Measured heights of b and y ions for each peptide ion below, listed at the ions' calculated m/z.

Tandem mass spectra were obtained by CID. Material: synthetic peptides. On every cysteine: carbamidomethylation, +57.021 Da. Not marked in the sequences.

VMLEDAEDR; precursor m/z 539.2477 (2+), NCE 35
- 175.119 | 2 "y1";
- 231.116 | 25 "b2";
- 245.616 | 2 "y4^2+";
- 290.146 | 4 "y2";
- 344.200 | 6 "b3";
- 419.188 | 5 "y3";
- 424.193 | 16 "y7^2+";
- 473.243 | 9 "b4";
- 489.713 | 7 "y8^2+";
- 490.226 | 11 "y4";
- 588.270 | 4 "b5";
- 605.253 | 27 "y5";
- 659.307 | 2 "b6";
- 734.295 | 36 "y6";
- 788.349 | 2 "b7";
- 847.379 | 100 "y7";
- 903.376 | 2 "b8";
- 978.420 | 4 "y8"

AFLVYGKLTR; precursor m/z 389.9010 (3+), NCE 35
- 219.113 | 13 "b2";
- 287.687 | 1 "y5^2+";
- 332.197 | 2 "b3";
- 369.219 | 2 "y6^2+";
- 418.753 | 12 "y7^2+";
- 475.295 | 100 "y8^2+";
- 548.829 | 7 "y9^2+"

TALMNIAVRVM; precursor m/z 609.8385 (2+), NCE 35
- 249.127 | 14 "y2";
- 286.176 | 10 "b3";
- 405.228 | 70 "y3";
- 417.217 | 5 "b4";
- 485.779 | 96 "b9^2+";
- 504.296 | 29 "y4";
- 523.796 | 16 "y9^2+";
- 531.260 | 5 "b5";
- 535.313 | 100 "b10^2+";
- 559.315 | 4 "y10^2+";
- 575.333 | 49 "y5";
- 644.344 | 18 "b6";
- 688.417 | 12 "y6";
- 715.381 | 8 "b7";
- 802.460 | 25 "y7";
- 814.449 | 36 "b8";
- 933.501 | 14 "y8";
- 970.550 | 44 "b9";
- 1046.585 | 7 "y9";
- 1069.619 | 11 "b10"

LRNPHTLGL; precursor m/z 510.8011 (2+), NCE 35
- 189.123 | 4 "y2";
- 270.192 | 6 "b2";
- 302.207 | 9 "y3";
- 309.677 | 7 "b5^2+";
- 360.201 | 68 "b6^2+";
- 384.235 | 14 "b3";
- 403.255 | 42 "y4";
- 416.743 | 76 "b7^2+";
- 445.254 | 100 "b8^2+";
- 454.259 | 24 "y8^2+";
- 481.288 | 4 "b4";
- 540.314 | 6 "y5";
- 618.347 | 46 "b5";
- 637.367 | 11 "y6";
- 719.395 | 20 "b6";
- 751.410 | 6 "y7";
- 832.479 | 2 "b7"

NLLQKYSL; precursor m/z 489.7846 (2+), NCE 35
- 219.134 | 11 "y2";
- 228.134 | 39 "b2";
- 341.218 | 44 "b3";
- 376.221 | 7 "y6^2+";
- 382.197 | 3 "y3";
- 424.237 | 8 "b7^2+";
- 432.763 | 8 "y7^2+";
- 469.277 | 5 "b4";
- 510.292 | 16 "y4";
- 597.372 | 4 "b5";
- 638.351 | 71 "y5";
- 751.435 | 100 "y6";
- 760.435 | 19 "b6";
- 847.467 | 18 "b7"

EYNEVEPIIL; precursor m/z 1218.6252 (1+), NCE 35
- 407.156 | 2 "b3";
- 455.323 | 20 "y4";
- 584.365 | 9 "y5";
- 635.267 | 5 "b5";
- 764.310 | 23 "b6";
- 861.362 | 2 "b7";
- 974.447 | 39 "b8";
- 1087.531 | 100 "b9"